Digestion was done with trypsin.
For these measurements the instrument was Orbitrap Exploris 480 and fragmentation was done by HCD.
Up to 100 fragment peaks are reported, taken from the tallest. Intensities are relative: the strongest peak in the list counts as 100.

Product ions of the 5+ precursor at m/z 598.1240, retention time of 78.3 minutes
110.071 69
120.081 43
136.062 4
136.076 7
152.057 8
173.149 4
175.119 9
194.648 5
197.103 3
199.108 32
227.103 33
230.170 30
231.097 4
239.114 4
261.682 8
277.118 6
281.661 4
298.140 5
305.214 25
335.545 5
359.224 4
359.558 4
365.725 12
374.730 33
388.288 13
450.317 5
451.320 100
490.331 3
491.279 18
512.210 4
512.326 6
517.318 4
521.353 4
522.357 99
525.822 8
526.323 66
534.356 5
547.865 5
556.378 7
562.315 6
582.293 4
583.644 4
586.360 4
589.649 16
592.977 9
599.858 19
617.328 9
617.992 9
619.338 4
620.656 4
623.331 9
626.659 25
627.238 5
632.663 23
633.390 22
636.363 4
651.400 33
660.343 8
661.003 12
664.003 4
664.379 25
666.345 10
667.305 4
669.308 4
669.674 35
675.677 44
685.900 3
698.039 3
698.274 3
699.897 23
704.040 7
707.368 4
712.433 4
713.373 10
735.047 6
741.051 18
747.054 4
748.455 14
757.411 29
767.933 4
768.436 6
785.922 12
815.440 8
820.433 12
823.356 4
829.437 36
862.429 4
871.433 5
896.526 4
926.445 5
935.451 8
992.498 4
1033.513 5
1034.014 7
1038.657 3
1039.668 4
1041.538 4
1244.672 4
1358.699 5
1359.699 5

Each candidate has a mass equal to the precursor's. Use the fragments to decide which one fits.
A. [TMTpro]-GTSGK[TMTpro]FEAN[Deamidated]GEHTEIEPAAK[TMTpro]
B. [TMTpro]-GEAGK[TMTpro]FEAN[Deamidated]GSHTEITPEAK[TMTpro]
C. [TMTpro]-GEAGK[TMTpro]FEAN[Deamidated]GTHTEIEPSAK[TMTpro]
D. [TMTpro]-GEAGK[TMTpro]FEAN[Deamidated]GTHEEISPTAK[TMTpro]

Option B, [TMTpro]-GEAGK[TMTpro]FEAN[Deamidated]GSHTEITPEAK[TMTpro].

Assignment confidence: firm
Ions assigned: [(110.071, "immonium H"), (120.081, "immonium F"), (199.108, "internal-TP"), (227.103, "internal-PE"), (231.097, "internal-TE"), (239.114, "internal-HT"), (261.682, "y2^2"), (277.118, "internal-FE"), (298.140, "internal-PEA"), (305.214, "tag ion"), (365.725, "y4-H2O^2"), (374.730, "y4^2"), (451.320, "y1"), (490.331, "internal-GK[TMTpro]"), (491.279, "b2"), (517.318, "b5-H2O^2"), (522.357, "y2"), (526.323, "b5^2"), (562.315, "b3"), (599.858, "b6^2"), (619.338, "b4"), (632.663, "b13^3"), (633.390, "y3-H2O"), (651.400, "y3"), (664.379, "b7^2"), (675.677, "b14^3"), (699.897, "b8^2"), (713.373, "b15^3"), (747.054, "b16^3"), (748.455, "y4"), (757.411, "b9^2"), (785.922, "b10^2"), (820.433, "b11-H2O^2"), (829.437, "b11^2")]